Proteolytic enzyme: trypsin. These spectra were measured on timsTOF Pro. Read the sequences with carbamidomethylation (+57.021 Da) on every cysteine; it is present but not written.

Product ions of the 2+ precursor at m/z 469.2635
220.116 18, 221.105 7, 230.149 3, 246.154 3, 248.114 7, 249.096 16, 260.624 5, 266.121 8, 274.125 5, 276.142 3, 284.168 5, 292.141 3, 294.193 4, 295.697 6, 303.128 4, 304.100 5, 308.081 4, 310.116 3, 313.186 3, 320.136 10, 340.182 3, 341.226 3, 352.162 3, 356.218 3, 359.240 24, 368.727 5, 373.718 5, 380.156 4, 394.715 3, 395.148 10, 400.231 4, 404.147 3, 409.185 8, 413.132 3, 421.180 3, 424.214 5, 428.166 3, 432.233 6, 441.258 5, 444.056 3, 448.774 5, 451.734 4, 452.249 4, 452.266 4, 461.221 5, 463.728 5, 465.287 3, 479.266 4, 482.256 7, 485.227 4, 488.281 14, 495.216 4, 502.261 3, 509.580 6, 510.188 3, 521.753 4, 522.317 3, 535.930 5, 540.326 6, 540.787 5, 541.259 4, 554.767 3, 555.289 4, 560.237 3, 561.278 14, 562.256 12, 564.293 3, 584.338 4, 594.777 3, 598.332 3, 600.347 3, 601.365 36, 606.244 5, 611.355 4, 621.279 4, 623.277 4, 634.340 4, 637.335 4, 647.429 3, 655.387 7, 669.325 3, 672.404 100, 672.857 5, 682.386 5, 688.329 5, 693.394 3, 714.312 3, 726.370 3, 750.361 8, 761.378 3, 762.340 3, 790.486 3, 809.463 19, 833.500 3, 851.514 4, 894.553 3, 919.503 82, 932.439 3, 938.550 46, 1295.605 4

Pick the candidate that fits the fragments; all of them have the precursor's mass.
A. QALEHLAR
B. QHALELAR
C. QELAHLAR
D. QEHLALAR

Answer: B
The counts of b and y ions that match are 4 for A, 7 for B, 4 for C and 3 for D.

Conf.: firm, 99%
Fragment annotation: 246.154 [y2]; 359.240 [y3]; 488.281 [y4]; 601.365 [y5]; 672.404 [y6]; 809.463 [y7]; 266.121 [b2]; 341.226 [y3-H2O]; 584.338 [y5-NH3]; 655.387 [y6-NH3]; 248.114 [b2-H2O]; 249.096 [b2-NH3]; 320.136 [b3-NH3]; 432.233 [b4-H2O]; 561.278 [b5-H2O]; 562.256 [b5-NH3]; 356.218 [internal-LEL]